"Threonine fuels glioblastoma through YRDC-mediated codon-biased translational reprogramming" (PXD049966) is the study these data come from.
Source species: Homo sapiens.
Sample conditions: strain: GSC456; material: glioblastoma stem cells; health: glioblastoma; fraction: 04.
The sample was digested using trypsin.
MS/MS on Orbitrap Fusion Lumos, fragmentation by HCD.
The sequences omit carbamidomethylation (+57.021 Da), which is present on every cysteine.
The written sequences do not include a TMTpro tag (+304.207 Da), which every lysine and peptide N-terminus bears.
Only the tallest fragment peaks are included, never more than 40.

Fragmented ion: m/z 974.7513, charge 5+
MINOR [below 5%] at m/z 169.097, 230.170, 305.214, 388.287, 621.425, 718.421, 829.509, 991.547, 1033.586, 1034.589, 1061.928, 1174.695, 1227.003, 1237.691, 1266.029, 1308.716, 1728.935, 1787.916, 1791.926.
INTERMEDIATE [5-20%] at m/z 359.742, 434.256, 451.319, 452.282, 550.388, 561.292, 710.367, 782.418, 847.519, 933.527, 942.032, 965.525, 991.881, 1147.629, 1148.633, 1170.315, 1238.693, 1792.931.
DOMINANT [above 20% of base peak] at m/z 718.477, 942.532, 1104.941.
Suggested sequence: FPSTETATLAQKPSQDTEKPLEPVSTVQVEPAVK (90%)
Modified residues: only the fixed ones | Elemental formula: C193[13C]28H362N44[15N]8O68 | Precursor error: +0.7 ppm | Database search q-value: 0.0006 | Organism: Homo sapiens | Observed mass: 4868.720 Da | Residues the ladder does not order: P2-K12, P13-S14, Q15-K19, P20-L21, P23-V24, S25-V27
Assigned peaks: internal PA = 169.097 | tag ion = 305.214 | y4^2 = 359.742 | y1 = 451.319 | b1 = 452.282 | y2 = 550.388 | y3 = 621.425 | y4 = 718.477 | y5-18 = 829.509 | y5 = 847.519 | b12-18^2 = 933.527 | b12^2 = 942.532 | b19^3 = 991.881 | b14^2 = 1034.589 | b21^3 = 1061.928 | b22^3 = 1104.941 | b24^3 = 1170.315 | b27^3 = 1266.029 | b28^3 = 1308.716